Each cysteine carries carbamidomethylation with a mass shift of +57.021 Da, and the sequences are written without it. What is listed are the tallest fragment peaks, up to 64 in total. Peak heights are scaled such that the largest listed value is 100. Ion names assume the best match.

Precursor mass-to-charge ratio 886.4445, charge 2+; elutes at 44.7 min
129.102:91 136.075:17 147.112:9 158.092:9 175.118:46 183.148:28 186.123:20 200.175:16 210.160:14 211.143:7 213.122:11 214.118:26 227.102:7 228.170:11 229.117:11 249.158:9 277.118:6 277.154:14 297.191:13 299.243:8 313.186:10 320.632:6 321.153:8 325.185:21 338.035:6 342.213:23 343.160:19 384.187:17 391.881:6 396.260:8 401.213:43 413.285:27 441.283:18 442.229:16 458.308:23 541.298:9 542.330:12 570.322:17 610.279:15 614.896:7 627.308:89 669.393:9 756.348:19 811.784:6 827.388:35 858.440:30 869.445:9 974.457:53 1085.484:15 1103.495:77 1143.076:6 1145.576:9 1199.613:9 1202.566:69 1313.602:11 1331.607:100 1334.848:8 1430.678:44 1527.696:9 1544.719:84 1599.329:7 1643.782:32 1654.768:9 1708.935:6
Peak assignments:
- 1331.61: y11
- 627.31: y5
- 1544.72: y13
- 1103.50: y9
- 1202.57: y10
- 974.46: y8
- 175.12: y1
- 1430.68: y12
- 401.21: y3
- 827.39: y7
- 1643.78: y14
- 413.29: a4
- 214.12: internal VN
- 342.21: b3
- 325.19: b3-NH3
- 186.12: internal VN-CO
- 756.35: y6
- 343.16: internal NVE
- 441.28: b4
- 384.19: y3-NH3
- 570.32: b5
- 200.18: a2
- 442.23: internal VNVE
- 610.28: y5-NH3
- 1085.48: y9-H2O
- 210.16: b2-H2O
- 542.33: a5
- 229.12: internal VE
- 1313.60: y11-H2O
- 228.17: b2
- 313.19: internal VNV
- 1527.70: y13-NH3
- 158.09: y1-NH3
- 669.39: b6
- 1145.58: b10
- 227.10: internal EP
- 211.14: b2-NH3
- 277.12: internal EF
ID: KVNVEVEFAEPEPER (confidence 99%)
Molecular formula: C78H122N20O27
Share of listed intensity explained: 75%
Bonds covered: 12 of 14
Source protein: Titin (TTN, Q8WZ42)
Location: 1644-1658
Taxon: Homo sapiens
Precursor neutral mass: 1770.874 Da

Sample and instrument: The sample material stems from Homo sapiens. Fragmentation by HCD.